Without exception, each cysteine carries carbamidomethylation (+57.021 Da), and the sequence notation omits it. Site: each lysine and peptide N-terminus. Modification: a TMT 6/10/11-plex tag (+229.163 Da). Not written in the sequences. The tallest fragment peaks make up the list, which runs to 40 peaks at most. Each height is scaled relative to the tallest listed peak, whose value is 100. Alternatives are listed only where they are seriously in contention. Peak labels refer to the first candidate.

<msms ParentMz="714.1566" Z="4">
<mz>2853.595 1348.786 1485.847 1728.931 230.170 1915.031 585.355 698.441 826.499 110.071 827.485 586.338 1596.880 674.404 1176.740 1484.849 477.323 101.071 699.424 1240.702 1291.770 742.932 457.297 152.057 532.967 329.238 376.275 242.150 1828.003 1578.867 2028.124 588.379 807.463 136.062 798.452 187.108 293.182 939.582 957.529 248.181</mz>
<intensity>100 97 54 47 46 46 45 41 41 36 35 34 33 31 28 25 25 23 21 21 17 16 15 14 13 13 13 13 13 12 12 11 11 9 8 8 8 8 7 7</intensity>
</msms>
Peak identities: y(1) +K at 376.275, y(2) +T at 477.323, y(6) at 1176.740, y(7) +D at 1291.770, y(8) +G at 1348.786, y(9) +H at 1485.847, y(10)^2+ +Q at 807.463, y(11) +D at 1728.931, y(12) +V at 1828.003, y(13) +S at 1915.031, y(14) +I at 2028.124, b(1) +V at 329.238, b(2) +Q at 457.297, b(3) +Q at 585.355, b(4) +L at 698.441, b(5) +Q at 826.499, b(6) +I at 939.582, b(9) +SVD at 1240.702, y(10)-17 at 1596.880, y(10)-18^2+ at 798.452, p at 2853.595, SV internal at 187.108, QL internal at 242.150, immonium Q at 101.071, immonium H at 110.071, cleaved tag at 230.170
Top candidate: VQQLQISVDQHGDN[+0.9840]LKNTK (uncertain); alternatively VQQLQISVDQHGDNLKN[+0.9840]TK (uncertain)
Species: Homo sapiens
Observed mass: 2852.597 Da

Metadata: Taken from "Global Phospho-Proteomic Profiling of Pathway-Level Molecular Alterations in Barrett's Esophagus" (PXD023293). Source species: Homo sapiens. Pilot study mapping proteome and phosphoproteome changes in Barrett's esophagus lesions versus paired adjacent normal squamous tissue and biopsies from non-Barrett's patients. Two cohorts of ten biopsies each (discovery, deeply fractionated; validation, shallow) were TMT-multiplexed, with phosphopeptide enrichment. Experimental condition: material: esophageal biopsy; multiplexed: Barrett's esophagus, paired adjacent normal and non-Barrett's control biopsies. The protease here was trypsin. The experiment used Q Exactive HF-X as its mass spectrometer. Fragment peaks have been charge-reduced to 1+ wherever their charge could be determined.